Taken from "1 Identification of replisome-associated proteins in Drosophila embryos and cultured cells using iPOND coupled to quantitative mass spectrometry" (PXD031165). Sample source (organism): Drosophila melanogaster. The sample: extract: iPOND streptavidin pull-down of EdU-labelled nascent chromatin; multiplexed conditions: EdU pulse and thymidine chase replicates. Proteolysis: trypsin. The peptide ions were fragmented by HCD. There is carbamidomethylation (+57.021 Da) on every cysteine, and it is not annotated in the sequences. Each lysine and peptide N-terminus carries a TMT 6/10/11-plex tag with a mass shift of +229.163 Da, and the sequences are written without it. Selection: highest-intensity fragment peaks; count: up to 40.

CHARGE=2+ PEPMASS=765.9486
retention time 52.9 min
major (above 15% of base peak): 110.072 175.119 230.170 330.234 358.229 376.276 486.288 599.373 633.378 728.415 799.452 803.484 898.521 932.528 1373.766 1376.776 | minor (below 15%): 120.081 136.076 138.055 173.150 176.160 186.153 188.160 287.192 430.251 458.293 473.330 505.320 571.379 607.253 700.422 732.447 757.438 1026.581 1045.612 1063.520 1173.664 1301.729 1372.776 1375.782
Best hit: QQLEAVQEK
Conf.: secure, 99%
PTMs: only the fixed ones
Elemental formula: C61[13C]8H117N15[15N]2O21
Mass error: +0.5 ppm
Bonds covered: 8 of 8
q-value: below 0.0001
From protein: Kinesin-like protein Klp61F (Klp61F, P46863)
Protein positions: 849-857
Protein's organism: Drosophila melanogaster
Order not shown by the fragments: none
Peak identities:
230.170,cleaved tag
728.415,b4
486.288,b2
799.452,b5
358.229,b1
376.276,y1
633.378,y3
898.521,b6
330.234,a1
803.484,y5
932.528,y6
599.373,b3
732.447,y4
505.320,y2
1026.581,b7
1045.612,y7
757.438,precursor-NH3 2+
458.293,a2
700.422,a4
571.379,a3
1173.664,y8